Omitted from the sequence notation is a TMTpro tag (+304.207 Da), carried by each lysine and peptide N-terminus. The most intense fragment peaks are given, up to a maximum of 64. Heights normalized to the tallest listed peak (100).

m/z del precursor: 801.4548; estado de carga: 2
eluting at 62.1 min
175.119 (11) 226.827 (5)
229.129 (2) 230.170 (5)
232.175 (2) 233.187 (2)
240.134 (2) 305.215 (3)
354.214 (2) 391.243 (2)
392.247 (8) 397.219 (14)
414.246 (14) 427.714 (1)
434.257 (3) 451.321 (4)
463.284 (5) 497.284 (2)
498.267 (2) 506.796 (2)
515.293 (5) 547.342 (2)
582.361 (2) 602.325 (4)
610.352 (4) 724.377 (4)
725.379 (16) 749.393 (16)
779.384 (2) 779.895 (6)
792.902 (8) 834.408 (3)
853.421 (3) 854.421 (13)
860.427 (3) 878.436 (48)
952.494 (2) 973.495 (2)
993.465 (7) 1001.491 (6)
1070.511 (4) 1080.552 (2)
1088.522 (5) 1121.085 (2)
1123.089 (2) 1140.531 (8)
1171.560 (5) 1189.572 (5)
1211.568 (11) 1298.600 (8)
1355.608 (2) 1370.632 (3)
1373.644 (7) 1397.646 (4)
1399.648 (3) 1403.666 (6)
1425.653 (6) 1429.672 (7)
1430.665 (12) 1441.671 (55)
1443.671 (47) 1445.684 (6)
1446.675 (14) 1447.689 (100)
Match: ELFEEQAK - probable
Mods: only the fixed ones
Molecular formula: C60[13C]14H118N12[15N]4O22
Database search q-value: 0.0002
Residues the ladder does not order: F3-E5
Fragment annotation: 451.321 y(1) | 434.257 b(1) | 547.342 b(2) | 952.494 b(5) | 1080.552 b(6) | 305.215 tag ion
Probable second peptide in the scan: SAFDEFSTPAAR, charge 2, m/z 801.91; its peaks: 175.119 y(1) | 414.246 y(4) | 463.284 b(2) | 515.293 y(5) | 602.325 y(6) | 610.352 b(3) | 725.379 b(4) | 749.393 y(7) | 854.421 b(5) | 878.436 y(8) | 993.465 y(9) | 1001.491 b(6) | 1088.522 b(7) | 1140.531 y(10) | 1189.572 b(8) | 1211.568 y(11)

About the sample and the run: The digestion used trypsin. Instrument of acquisition: Orbitrap Fusion Lumos.